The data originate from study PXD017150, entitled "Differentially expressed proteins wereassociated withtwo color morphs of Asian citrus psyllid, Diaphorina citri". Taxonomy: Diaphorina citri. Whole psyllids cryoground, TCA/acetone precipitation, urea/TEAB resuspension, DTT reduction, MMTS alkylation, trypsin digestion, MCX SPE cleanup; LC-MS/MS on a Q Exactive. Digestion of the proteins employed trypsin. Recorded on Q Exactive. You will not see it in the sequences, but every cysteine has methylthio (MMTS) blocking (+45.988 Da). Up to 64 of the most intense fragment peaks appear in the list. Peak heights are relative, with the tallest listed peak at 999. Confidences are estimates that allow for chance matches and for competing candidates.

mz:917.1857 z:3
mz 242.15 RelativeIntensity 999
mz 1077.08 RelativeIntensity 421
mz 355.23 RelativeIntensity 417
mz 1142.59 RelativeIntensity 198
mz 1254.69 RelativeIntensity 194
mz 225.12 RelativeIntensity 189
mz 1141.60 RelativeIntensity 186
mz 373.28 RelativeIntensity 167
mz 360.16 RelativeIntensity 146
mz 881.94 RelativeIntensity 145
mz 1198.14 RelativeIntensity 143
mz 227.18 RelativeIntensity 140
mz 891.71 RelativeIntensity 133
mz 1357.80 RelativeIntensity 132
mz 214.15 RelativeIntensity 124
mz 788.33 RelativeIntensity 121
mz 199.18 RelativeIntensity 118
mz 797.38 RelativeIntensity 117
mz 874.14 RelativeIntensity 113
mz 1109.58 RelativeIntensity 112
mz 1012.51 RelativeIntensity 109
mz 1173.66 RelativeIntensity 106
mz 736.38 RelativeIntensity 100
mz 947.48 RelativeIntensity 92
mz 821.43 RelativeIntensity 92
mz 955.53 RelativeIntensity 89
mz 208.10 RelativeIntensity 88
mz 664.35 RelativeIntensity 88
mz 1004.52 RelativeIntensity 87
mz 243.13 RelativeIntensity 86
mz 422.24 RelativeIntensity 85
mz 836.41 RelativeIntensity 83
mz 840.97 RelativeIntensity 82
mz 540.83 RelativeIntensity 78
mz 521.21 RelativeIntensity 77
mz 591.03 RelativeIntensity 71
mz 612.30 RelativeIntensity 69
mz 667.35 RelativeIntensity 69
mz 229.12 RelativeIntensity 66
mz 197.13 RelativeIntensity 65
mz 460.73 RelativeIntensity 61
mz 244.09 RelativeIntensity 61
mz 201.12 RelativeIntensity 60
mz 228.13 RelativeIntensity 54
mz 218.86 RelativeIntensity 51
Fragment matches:
199.18,internal LL-CO
201.12,internal DI-CO
214.15,a(2)
225.12,b(2)-NH3
227.18,internal LL
229.12,internal DI
242.15,b(2)
243.13,internal LE
355.23,b(3)
360.16,internal PFD
373.28,y(3)
840.97,y(14)++
1077.08,y(18)++
1141.60,y(19)++
1198.14,y(20)++
1254.69,y(21)++
1357.80,y(12)
Candidate: LQLLEPFDIWHGKDLEDLTILIK
Match confidence: probable, 90%
Alternative assignments: none
Modified residues: none; Molecular formula: C130H205N29O36; Error: +9.1 ppm; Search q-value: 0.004; From protein: Aconitate hydratase, mitochondrial (LOC103510188, A0A3Q0IZI1); Residues: 571-593; Observed mass: 2748.535 Da; Residues whose order the peaks leave open: L1-Q2, P6-I9, W10-H11, G12-I20, L21-K23